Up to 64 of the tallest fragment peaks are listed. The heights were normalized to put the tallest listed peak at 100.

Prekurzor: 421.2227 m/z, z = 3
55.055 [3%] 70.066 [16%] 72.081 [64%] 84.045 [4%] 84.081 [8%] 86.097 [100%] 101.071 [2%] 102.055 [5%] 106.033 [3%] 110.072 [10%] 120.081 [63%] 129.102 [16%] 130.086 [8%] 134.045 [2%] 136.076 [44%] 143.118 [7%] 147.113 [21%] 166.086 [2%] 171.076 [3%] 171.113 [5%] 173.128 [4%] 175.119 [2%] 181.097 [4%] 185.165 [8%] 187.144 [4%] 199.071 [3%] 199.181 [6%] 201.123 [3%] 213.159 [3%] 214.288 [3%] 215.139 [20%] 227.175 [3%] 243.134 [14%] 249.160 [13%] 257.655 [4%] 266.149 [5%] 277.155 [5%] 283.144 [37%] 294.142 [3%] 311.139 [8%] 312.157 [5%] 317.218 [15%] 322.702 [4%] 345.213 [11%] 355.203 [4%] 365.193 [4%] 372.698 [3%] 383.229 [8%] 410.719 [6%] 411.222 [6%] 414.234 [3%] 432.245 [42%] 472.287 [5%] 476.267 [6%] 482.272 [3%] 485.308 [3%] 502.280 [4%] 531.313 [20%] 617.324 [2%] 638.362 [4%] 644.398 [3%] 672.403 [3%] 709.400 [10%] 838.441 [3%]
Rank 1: FYLEAGVHPTK
Match confidence: almost certain
Runners-up: none found
Elemental formula: C60H88N14O16; Monoisotopic mass: 1260.6503 Da; Precursor mass error: -3.2 ppm; Matched intensity: 72%; Bond coverage: 7 of 10; Protein: chitinase (CNAG_03412, J9VT91); Position in protein: 302-312; Organism: Cryptococcus neoformans; Order not shown by the fragments: F1-Y2, G6-V7, P9-T10
Matched peaks: 86.097 (immonium L/I), 72.081 (immonium V), 120.081 (immonium F), 136.076 (immonium Y), 283.144 (a2), 147.113 (y1), 215.139 (internal LE-CO), 129.102 (y1-H2O), 70.066 (immonium P), 243.134 (internal LE), 249.160 (internal YL-CO), 345.213 (y3), 709.400 (y7), 110.072 (immonium H), 84.081 (immonium K-NH3), 130.086 (y1-NH3), 311.139 (b2), 476.267 (y9^2), 411.222 (y8-H2O^2+i), 410.719 (y8-H2O^2), 277.155 (internal YL), 102.055 (immonium E), 638.362 (y6), 84.045 (immonium E-H2O), 355.203 (y7^2), 365.193 (internal AGVH), 482.272 (y4), 838.441 (y8)

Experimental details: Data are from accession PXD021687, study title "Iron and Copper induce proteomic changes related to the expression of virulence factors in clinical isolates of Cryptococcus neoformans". Derived from Cryptococcus neoformans VNI. Conditions of this sample: strain: clinical isolate 2807 (VNI); material: cytoplasmic protein extract of yeast cells; medium: minimal medium. The peptides come from proteins digested with trypsin. Data acquired on Q Exactive HF.